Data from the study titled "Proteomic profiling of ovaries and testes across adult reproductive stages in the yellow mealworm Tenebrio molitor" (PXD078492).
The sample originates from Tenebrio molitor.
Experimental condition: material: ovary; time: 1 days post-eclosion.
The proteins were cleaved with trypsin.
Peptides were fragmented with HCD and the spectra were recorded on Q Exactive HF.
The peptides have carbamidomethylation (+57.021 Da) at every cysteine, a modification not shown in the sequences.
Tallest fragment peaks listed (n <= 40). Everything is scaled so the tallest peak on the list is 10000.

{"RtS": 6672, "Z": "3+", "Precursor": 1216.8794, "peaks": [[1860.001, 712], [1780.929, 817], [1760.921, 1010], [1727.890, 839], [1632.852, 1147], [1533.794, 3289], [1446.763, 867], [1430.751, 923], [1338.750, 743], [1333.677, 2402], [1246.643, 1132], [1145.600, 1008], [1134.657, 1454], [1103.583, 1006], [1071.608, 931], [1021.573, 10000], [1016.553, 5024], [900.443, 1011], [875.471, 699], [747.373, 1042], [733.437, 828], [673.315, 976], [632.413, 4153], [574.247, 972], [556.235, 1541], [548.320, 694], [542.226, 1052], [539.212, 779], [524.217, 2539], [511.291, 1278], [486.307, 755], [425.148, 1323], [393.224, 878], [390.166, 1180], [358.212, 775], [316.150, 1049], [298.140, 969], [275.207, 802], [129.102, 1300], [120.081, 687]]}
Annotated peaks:
imm. F	120.081
y(1)-H2O	129.102
y(2)	275.207
b(3)-H2O	298.140
b(3)	316.150
int FIP	358.212
int PYE	390.166
int PFLK	486.307
y(8)^2	511.291
y(5)	632.413
int PYEPFL	747.373
y(8)	1021.573
y(9)	1134.657
y(11)	1338.750
Possible peptides:
1. LSDAETDDVLKDCMDQEDDDGFIPYEPFLKK (60%)
2. other (40%)
Neutral mass: 3647.616 Da